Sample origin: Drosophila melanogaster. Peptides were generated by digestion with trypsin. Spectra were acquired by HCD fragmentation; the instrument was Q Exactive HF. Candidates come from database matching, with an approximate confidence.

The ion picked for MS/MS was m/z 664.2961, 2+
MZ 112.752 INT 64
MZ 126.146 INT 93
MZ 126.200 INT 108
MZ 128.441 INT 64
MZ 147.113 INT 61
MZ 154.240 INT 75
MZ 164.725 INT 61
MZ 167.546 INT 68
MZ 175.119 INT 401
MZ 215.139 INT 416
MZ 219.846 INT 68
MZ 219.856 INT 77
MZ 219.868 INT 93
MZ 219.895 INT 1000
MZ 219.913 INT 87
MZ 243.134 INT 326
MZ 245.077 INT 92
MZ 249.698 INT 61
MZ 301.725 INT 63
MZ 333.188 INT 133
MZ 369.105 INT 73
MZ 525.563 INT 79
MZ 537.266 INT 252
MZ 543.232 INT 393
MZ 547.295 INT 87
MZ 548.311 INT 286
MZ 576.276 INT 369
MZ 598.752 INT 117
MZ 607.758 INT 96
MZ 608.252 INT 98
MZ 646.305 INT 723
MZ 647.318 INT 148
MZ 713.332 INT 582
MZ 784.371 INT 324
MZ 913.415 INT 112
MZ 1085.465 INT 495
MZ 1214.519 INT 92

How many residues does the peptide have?
Residues: 12.

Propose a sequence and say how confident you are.
IEGDEAHNEASR
Probability correct: 0.99

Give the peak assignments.
175.119: y_1; 215.139: a_2; 243.134: b_2; 245.077: internal DE; 333.188: y_3; 543.232: y_10^2+; 576.276: y_5; 598.752: y_11-18^2+; 607.758: y_11^2+; 713.332: y_6; 784.371: y_7; 913.415: y_8; 1085.465: y_10; 1214.519: y_11

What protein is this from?
DNA-directed RNA polymerases I, II, and III subunit RPABC3 (Polr2H, Q9VNZ3), residues 99 to 110.

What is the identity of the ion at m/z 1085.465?
m/z 1085.465 represents y_10, namely the last 10 residues (GDEAHNEASR), charge 1+.

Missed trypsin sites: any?
Missed cleavages: none.

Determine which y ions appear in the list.
y1, y3, y5, y6, y7, y8, y10 and y11.